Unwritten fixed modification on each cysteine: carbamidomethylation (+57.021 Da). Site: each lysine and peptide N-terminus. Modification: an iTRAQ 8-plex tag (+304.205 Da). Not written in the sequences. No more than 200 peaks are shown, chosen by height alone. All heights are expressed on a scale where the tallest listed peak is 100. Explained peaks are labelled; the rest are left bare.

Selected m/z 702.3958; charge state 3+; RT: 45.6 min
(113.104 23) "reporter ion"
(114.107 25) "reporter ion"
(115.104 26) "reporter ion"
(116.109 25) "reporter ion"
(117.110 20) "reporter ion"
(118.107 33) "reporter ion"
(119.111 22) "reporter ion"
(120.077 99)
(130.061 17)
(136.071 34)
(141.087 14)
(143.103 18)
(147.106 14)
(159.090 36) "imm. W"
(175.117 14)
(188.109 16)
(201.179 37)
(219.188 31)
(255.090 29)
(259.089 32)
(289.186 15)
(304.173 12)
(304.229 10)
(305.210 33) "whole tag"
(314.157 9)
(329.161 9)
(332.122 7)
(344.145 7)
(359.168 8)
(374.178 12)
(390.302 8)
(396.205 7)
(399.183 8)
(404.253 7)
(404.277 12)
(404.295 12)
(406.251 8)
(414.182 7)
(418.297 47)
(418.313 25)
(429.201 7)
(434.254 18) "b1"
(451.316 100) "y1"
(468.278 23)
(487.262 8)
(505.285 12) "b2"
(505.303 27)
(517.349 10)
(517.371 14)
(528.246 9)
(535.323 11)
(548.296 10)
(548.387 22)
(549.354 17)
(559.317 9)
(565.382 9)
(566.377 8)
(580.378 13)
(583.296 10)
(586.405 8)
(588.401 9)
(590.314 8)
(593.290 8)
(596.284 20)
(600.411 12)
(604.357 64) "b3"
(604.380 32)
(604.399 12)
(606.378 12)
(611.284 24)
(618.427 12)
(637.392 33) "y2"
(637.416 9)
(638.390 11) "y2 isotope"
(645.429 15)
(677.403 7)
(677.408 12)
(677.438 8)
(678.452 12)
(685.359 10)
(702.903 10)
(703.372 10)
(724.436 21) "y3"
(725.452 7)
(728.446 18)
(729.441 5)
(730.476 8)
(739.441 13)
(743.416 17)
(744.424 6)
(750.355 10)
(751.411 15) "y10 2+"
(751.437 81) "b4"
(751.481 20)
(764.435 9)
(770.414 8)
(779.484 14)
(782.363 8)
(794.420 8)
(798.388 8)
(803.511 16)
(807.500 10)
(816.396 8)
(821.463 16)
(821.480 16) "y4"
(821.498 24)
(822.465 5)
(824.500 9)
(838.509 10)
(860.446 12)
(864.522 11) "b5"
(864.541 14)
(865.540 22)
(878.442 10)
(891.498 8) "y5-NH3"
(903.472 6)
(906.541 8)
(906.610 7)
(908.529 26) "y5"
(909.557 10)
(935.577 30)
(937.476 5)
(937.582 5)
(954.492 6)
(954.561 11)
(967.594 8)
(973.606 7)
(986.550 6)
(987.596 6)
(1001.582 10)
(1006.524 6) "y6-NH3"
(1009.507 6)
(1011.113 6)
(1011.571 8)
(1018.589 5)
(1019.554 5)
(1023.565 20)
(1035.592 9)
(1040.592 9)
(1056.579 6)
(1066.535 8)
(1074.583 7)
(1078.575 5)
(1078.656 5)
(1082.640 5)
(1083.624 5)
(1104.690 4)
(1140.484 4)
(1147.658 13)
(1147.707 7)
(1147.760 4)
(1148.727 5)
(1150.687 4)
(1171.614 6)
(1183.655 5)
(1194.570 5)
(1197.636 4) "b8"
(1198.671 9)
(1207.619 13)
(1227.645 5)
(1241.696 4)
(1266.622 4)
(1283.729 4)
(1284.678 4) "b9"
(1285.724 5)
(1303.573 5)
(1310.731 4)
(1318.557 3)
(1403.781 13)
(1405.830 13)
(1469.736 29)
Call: EAVFLAFDSPSWK
Estimated confidence: near certain, 99%
PTMs: only the fixed ones; Elemental formula: C86[13C]14H149N21[15N]2O26; Calculated mass: 2104.1455 Da; Intensity explained: 28%; Bond coverage: 10 of 12; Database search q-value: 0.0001

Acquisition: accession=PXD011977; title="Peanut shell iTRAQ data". This one is from Arachis hypogaea. Sample conditions: run type: fraction series; material: shell; extract: high-pH reversed-phase peptide fraction; itraq channels: mixed treatment conditions. The protein sample was treated with trypsin for digestion. Instrument used: TripleTOF 5600.